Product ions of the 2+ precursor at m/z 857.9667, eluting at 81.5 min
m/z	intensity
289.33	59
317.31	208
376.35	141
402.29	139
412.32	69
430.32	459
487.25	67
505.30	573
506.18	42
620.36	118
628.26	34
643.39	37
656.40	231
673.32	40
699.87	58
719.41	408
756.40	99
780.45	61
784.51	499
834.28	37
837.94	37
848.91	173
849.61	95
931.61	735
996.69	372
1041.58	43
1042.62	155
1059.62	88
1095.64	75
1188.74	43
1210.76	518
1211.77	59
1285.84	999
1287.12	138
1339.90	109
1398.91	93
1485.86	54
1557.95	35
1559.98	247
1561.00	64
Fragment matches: 376.35: y1, 505.30: y2, 620.36: y3, 719.41: y4, 834.28: y5, 931.61: y6, 1059.62: y7, 1188.74: y8, 1285.84: y9, 643.39: y9(2+), 1398.91: y10, 699.87: y10(2+), 317.31: b1, 430.32: b2, 656.40: b4, 784.51: b5, 996.69: b7, 1095.64: b8, 1210.76: b9, 1339.90: b10, 487.25: y2-18, 1041.58: y7-18, 1042.62: y7-17, 412.32: b2-18, 289.33: a1, 402.29: a2, 628.26: a4, 756.40: a5, 848.91: p-18(2+), 506.18: y2 isotope, 1211.77: b9 isotope
Best candidate: [+229.1629]-SLPEQPDVDEK[+229.1629]
Estimated probability: 0.99
Modifications: a TMT 6/10/11-plex tag on the N-terminus and a TMT 6/10/11-plex tag on K11
Mass error: -0.1 ppm
Matched intensity: 90%
Protein: E3 ubiquitin-protein ligase HERC2 (PAPYR_6903, A0ABQ8UH86)
Location: 2395-2405
Species: Paratrimastix pyriformis
Precursor neutral mass: 1713.919 Da
Residues the ladder does not order: none

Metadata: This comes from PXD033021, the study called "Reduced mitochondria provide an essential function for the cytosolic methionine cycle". Source organism: Paratrimastix pyriformis. Sample details: material: cells; tmt channels: differential centrifugation subcellular fractions (LOPIT). Protein cleavage by trypsin. Fragment spectra were generated by CID and measured on Orbitrap Fusion. The fragment scans are low resolution (about ±0.5 m/z).